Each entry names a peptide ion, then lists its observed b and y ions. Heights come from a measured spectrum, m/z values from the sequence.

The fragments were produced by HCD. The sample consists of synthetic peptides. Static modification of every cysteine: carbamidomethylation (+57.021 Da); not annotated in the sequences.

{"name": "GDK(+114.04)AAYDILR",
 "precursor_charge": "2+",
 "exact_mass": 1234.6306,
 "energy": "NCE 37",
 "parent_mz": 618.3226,
 "peak_list": {"173.0557": [3.0, "b2"],"175.1190": [27.0, "y1"],"288.2030": [7.0, "y2"],"401.2871": [30.0, "y3"],"415.1936": [13.0, "b3"],"516.3140": [15.0, "y4"],"557.2678": [2.0, "b5"],"679.3774": [36.0, "y5"],"750.4145": [89.0, "y6"],"821.4516": [100.0, "y7"],"1063.5895": [2.0, "y8"]}}

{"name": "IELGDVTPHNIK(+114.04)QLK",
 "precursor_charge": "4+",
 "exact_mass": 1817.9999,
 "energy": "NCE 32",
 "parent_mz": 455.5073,
 "peak_list": {"147.1128": [24.0, "y1"],"243.1339": [64.0, "b2"],"260.1969": [16.0, "y2"],"356.2180": [6.0, "b3"],"364.5489": [2.0, "y8^3+"],"388.2554": [7.0, "y3"],"413.2395": [3.0, "b4"],"497.7932": [74.0, "y7^2+"],"528.2664": [16.0, "b5"],"546.3196": [100.0, "y8^2+"],"596.8435": [17.0, "y9^2+"],"627.3348": [8.0, "b6"],"630.3933": [14.0, "y4"],"646.3777": [8.0, "y10^2+"],"703.8912": [14.0, "y11^2+"],"732.4019": [36.0, "y12^2+"],"743.4774": [11.0, "y5"],"857.5203": [38.0, "y6"],"994.5792": [13.0, "y7"],"1091.6320": [24.0, "y8"]}}

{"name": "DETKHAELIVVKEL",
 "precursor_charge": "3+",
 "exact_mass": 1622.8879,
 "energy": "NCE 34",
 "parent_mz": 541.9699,
 "peak_list": {"132.1019": [33.0, "y1"],"245.0768": [51.0, "b2"],"261.1445": [10.0, "y2"],"294.1918": [5.0, "y5^2+"],"306.1428": [16.0, "b5^2+"],"341.6614": [13.0, "b6^2+"],"346.1245": [6.0, "b3"],"350.7338": [3.0, "y6^2+"],"389.2395": [100.0, "y3"],"406.1827": [70.0, "b7^2+"],"462.7247": [81.0, "b8^2+"],"474.2195": [2.0, "b4"],"488.3079": [59.0, "y4"],"519.2667": [32.0, "b9^2+"],"568.8010": [16.0, "b10^2+"],"575.8452": [6.0, "y10^2+"],"587.3763": [58.0, "y5"],"611.2784": [10.0, "b5"],"618.3351": [4.0, "b11^2+"],"639.8926": [2.0, "y11^2+"],"682.3155": [17.0, "b6"],"690.4165": [8.0, "y12^2+"],"700.4603": [24.0, "y6"],"746.9039": [3.0, "b13^2+"],"811.3581": [45.0, "b7"],"813.5444": [5.0, "y7"],"924.4421": [48.0, "b8"],"942.5870": [1.0, "y8"],"1037.5262": [15.0, "b9"],"1136.5946": [11.0, "b10"],"1150.6830": [2.0, "y10"],"1235.6631": [3.0, "b11"]}}

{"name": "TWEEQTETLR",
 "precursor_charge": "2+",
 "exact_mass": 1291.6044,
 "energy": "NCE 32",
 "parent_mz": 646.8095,
 "peak_list": {"175.1190": [12.0, "y1"],"288.1343": [64.0, "b2"],"288.2030": [5.0, "y2"],"389.2507": [13.0, "y3"],"417.1768": [9.0, "b3"],"518.2933": [10.0, "y4"],"546.2195": [2.0, "b4"],"619.3409": [24.0, "y5"],"747.3995": [24.0, "y6"],"876.4421": [44.0, "y7"],"1005.4847": [100.0, "y8"],"1191.5641": [2.0, "y9"]}}

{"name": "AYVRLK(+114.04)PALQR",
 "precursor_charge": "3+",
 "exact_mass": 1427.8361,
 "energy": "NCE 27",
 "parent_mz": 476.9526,
 "peak_list": {"175.1190": [3.0, "y1"],"235.1077": [11.0, "b2"],"292.6794": [16.0, "y5^2+"],"303.1775": [3.0, "y2"],"413.7483": [2.0, "y6^2+"],"416.2616": [6.0, "y3"],"423.2532": [19.0, "b6^2+"],"471.7796": [1.0, "b7^2+"],"487.2987": [7.0, "y4"],"490.2773": [4.0, "b4"],"548.3409": [14.0, "y8^2+"],"584.3515": [100.0, "y5"],"597.8751": [89.0, "y9^2+"],"603.3613": [7.0, "b5"],"679.4068": [23.0, "y10^2+"],"845.4992": [12.0, "b6"],"939.5734": [2.0, "y7"]}}

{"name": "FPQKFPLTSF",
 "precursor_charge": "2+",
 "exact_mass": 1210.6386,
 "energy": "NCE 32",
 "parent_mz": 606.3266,
 "peak_list": {"166.0863": [75.0, "y1"],"245.1284": [21.0, "b2"],"253.1183": [100.0, "y2"],"354.1660": [14.0, "y3"],"373.1870": [12.0, "b3"],"429.7473": [3.0, "b7^2+"],"467.2500": [4.0, "y4"],"480.2711": [2.0, "b8^2+"],"484.2660": [3.0, "y8^2+"],"501.2820": [39.0, "b4"],"523.7871": [20.0, "b9^2+"],"532.7924": [97.0, "y9^2+"],"564.3028": [38.0, "y5"],"648.3504": [32.0, "b5"],"711.3712": [21.0, "y6"],"745.4032": [5.0, "b6"],"839.4662": [20.0, "y7"],"858.4872": [23.0, "b7"],"959.5349": [23.0, "b8"],"967.5247": [21.0, "y8"],"1046.5669": [9.0, "b9"],"1064.5775": [12.0, "y9"]}}

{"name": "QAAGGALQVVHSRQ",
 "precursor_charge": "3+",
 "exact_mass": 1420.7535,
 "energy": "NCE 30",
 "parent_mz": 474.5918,
 "peak_list": {"147.0764": [48.6, "y1"],"200.1030": [17.1, "b2"],"264.1379": [17.1, "y4^2+"],"271.1401": [5.7, "b3"],"303.1775": [2.9, "y2"],"313.6721": [17.1, "y5^2+"],"328.1616": [2.9, "b4"],"363.2063": [11.4, "y6^2+"],"390.2096": [45.7, "y3"],"427.2356": [20.0, "y7^2+"],"456.2201": [2.9, "b6"],"483.7776": [40.0, "y8^2+"],"519.2961": [17.1, "y9^2+"],"527.2685": [91.4, "y4"],"547.8069": [51.4, "y10^2+"],"569.3042": [2.9, "b7"],"576.3176": [100.0, "y11^2+"],"611.8362": [48.6, "y12^2+"],"626.3369": [85.7, "y5"],"647.3547": [11.4, "y13^2+"],"725.4053": [54.3, "y6"],"853.4639": [34.3, "y7"],"966.5479": [5.7, "y8"]}}